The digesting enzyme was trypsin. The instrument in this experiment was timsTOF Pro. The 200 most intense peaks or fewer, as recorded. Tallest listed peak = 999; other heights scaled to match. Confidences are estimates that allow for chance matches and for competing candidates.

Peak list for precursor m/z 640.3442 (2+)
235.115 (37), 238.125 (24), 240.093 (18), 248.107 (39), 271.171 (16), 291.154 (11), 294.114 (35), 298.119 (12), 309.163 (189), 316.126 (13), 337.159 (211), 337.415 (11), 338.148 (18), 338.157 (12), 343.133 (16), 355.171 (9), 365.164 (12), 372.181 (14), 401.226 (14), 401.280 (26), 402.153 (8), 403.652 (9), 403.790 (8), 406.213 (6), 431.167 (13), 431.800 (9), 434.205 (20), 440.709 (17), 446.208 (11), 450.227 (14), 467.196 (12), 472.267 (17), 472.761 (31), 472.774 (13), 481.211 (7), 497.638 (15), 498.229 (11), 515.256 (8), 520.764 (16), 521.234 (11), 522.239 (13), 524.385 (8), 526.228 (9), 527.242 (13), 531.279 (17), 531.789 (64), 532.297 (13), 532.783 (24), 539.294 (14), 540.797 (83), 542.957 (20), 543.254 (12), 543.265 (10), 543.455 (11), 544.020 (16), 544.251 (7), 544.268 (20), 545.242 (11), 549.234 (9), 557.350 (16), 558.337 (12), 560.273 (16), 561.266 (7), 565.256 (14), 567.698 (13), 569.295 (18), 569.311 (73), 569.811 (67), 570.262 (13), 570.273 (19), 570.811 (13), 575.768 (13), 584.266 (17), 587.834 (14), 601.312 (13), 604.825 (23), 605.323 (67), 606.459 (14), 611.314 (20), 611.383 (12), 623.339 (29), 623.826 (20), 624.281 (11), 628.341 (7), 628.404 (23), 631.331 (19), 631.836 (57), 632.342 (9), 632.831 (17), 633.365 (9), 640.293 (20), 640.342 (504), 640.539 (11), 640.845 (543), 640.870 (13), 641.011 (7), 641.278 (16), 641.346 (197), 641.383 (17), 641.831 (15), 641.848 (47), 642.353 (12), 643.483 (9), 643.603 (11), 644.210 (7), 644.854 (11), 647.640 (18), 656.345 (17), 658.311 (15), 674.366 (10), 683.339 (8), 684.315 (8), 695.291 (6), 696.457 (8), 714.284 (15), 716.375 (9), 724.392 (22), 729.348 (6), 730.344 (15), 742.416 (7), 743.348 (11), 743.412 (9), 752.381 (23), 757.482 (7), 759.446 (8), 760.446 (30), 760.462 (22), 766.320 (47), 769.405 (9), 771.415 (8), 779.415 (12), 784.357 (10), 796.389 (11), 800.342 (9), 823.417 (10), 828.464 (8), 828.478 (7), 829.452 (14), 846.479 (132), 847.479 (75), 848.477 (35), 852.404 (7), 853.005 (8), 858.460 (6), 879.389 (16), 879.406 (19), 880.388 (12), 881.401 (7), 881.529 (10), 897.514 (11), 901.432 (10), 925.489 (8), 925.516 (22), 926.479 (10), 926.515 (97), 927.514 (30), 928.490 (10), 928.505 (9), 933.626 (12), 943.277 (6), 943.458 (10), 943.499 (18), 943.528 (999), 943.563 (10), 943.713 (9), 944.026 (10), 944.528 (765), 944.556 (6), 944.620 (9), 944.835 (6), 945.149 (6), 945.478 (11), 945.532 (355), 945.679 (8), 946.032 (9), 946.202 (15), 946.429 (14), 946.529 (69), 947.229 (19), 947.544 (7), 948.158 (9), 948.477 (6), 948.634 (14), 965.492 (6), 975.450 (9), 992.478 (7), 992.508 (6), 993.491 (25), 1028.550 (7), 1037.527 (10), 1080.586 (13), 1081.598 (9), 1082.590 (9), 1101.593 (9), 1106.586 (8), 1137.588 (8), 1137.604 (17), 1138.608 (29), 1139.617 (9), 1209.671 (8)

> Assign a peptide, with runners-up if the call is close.
AAGHPSMNLLLR (near certain, 99%)

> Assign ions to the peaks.
235.115	internal-HP
271.171	y2-17
298.119	internal-PSM-18
309.163	a4
316.126	internal-PSM
337.159	b4
401.280	y3
406.213	a5
434.205	b5
472.267	y8(2+)
472.774	y8(2+)+i
521.234	b6
531.789	y9-18(2+)
540.797	y9(2+)
543.254	internal-PSMNL
569.311	y10(2+)
569.811	y10(2+)+i
604.825	y11(2+)
611.383	y5-17
628.404	y5
631.331	p-18(2+)
631.836	p-17(2+)
632.342	p-17(2+)+i
640.342	p(2+)
640.845	p(2+)+i
742.416	y6-17
759.446	y6
766.320	b8
828.464	y7-18
829.452	y7-17
846.479	y7
847.479	y7+i
848.477	y7+2i
879.406	b9
925.516	y8-18
926.515	y8-17
927.514	y8-17+i
943.528	y8
975.450	b10-17
992.478	b10
1080.586	y9
1081.598	y9+i
1137.604	y10

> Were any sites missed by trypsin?
Zero missed sites.

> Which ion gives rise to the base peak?
That peak, m/z 943.528, is y8: the last 8 residues (PSMNLLLR), charge 1+.